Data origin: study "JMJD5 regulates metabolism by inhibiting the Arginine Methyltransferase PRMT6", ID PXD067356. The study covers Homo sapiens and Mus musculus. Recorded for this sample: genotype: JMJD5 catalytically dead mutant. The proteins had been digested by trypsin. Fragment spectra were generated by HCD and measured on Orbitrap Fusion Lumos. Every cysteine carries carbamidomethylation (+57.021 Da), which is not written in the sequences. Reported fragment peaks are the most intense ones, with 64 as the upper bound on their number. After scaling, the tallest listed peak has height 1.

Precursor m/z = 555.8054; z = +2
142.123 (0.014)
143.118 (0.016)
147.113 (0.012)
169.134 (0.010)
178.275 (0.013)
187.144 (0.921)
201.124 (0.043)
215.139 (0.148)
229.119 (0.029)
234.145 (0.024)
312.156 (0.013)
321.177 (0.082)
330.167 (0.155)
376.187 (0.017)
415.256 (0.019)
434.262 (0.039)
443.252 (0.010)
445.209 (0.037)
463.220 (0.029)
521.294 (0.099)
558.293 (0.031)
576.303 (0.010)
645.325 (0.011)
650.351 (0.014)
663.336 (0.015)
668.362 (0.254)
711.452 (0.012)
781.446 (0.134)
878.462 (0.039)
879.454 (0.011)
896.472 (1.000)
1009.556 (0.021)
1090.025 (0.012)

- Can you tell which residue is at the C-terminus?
  Lysine [K].

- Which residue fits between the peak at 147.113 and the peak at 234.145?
  The match is serine (S): gap 87.032, residue mass 87.032.

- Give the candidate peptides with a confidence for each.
    TIDIFSLSSK, probability 0.99

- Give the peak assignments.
  - y1, 147.113
- y2, 234.145
- y3, 321.177
- y4, 434.262
- y5, 521.294
- y6, 668.362
- y7, 781.446
- y8, 896.472
- y9, 1009.556
- b2, 215.139
- b3, 330.167
- b4, 443.252
- y6-H2O, 650.351
- y8-H2O, 878.462
- y8-NH3, 879.454
- b3-H2O, 312.156
- a2, 187.144
- a4, 415.256
- int(SL), 201.124
- int(ID), 229.119
- int(DIF), 376.187
- int(DIFS), 463.220

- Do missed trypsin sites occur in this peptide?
  The peptide contains none.

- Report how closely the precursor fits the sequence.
  m/z (calc) = 555.8057; error = -0.5 ppm.